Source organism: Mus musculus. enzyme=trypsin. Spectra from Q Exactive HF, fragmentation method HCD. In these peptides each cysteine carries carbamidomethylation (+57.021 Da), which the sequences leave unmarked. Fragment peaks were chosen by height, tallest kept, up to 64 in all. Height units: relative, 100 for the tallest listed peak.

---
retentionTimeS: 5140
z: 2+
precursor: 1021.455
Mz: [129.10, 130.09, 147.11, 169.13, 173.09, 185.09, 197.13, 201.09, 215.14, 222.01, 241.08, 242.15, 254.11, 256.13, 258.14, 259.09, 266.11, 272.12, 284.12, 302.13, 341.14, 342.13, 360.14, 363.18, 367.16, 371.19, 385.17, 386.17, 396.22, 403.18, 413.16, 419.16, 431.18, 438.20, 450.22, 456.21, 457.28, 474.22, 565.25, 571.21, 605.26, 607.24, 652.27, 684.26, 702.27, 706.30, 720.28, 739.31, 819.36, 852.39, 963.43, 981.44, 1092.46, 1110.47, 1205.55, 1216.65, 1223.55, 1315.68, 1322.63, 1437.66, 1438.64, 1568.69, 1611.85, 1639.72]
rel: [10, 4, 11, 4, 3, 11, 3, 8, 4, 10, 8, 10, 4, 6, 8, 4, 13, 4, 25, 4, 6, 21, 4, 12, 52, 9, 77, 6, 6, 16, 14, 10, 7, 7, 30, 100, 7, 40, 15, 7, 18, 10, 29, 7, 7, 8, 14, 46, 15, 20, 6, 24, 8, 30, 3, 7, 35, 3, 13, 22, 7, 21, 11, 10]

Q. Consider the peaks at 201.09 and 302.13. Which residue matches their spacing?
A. Measured gap 101.04 versus residue mass 101.05: a match to threonine (T).

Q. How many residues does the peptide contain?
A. It has 19 residues.

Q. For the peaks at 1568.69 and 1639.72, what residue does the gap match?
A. Spacing 71.03 -> alanine (A), residue mass 71.04.

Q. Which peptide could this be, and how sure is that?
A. (ac)-ASTTAMDVLEELSSDSSEK
Reliability: 99%
Alternative assignments: none

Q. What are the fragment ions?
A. 147.11 -> y1, 363.18 -> y3, 450.22 -> y4, 565.25 -> y5, 652.27 -> y6, 739.31 -> y7, 852.39 -> y8, 981.44 -> y9, 1110.47 -> y10, 1223.55 -> y11, 1322.63 -> y12, 1437.66 -> y13, 1568.69 -> y14, 1639.72 -> y15, 201.09 -> b2, 302.13 -> b3, 403.18 -> b4, 474.22 -> b5, 605.26 -> b6, 720.28 -> b7, 819.36 -> b8, 129.10 -> y1-H2O, 130.09 -> y1-NH3, 258.14 -> y2-H2O, 963.43 -> y9-H2O, 1092.46 -> y10-H2O, 1205.55 -> y11-H2O, 284.12 -> b3-H2O, 385.17 -> b4-H2O, 456.21 -> b5-H2O, 702.27 -> b7-H2O, 173.09 -> a2, 241.08 -> internal-EE-H2O, 259.09 -> internal-EE, 419.16 -> internal-TAMD

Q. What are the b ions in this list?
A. b2, b3, b4, b5, b6, b7 and b8.

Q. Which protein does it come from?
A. H2B.W histone 2 (H2bw2, Q9DAB5), residues 2 to 20.